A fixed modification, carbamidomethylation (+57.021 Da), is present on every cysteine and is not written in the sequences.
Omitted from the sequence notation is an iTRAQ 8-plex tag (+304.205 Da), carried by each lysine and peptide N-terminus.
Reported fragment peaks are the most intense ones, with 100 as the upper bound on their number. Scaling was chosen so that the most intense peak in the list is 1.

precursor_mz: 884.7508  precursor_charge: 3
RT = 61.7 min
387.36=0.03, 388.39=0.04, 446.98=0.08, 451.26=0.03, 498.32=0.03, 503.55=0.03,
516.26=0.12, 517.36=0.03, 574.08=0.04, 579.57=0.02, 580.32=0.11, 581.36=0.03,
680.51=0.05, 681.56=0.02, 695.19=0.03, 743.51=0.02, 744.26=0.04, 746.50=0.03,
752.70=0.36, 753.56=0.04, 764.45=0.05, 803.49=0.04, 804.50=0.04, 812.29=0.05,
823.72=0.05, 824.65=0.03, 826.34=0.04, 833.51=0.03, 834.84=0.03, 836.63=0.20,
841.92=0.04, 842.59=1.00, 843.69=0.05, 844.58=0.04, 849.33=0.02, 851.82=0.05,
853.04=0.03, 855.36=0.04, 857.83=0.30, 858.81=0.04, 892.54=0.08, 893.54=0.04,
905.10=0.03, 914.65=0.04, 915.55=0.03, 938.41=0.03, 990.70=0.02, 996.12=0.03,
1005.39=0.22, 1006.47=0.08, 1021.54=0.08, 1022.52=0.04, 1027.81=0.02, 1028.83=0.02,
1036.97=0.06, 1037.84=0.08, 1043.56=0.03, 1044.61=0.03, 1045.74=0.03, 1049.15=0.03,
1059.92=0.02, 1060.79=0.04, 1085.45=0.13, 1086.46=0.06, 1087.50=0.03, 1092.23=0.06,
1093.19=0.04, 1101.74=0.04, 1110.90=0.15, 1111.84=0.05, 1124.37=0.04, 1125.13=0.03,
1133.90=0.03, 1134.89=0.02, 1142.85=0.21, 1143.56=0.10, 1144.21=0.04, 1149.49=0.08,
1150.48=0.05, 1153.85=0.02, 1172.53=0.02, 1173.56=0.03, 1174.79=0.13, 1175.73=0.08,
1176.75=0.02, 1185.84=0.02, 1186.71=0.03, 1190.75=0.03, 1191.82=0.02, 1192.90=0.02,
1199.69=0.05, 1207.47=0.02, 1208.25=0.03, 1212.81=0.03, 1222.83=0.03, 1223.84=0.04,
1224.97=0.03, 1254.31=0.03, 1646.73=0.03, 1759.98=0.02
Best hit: TSASIILRGANDFM[+15.9949]CDEM[+15.9949]ER (0.99)
Matched intensity: 14%
Cleavages seen: 6 of 19
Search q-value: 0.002
Observed mass: 2651.231 Da
Fragment annotation:
mz,ion
451.26,y3
580.32,y4
855.36,y6
1149.49,y8
764.45,b5
990.70,b7
752.70,b12^2+
1101.74,b17^2+
746.50,b5-18
1185.84,b9-18
581.36,y4 M+1
1150.48,y8 M+1

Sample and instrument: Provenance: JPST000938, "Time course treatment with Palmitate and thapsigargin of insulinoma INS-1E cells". Material from Rattus rattus was analysed. The peptides come from proteins digested with trypsin. Peptides were fragmented with CID and the spectra were recorded on LTQ Orbitrap Velos. Fragment m/z values are accurate only to about 0.5.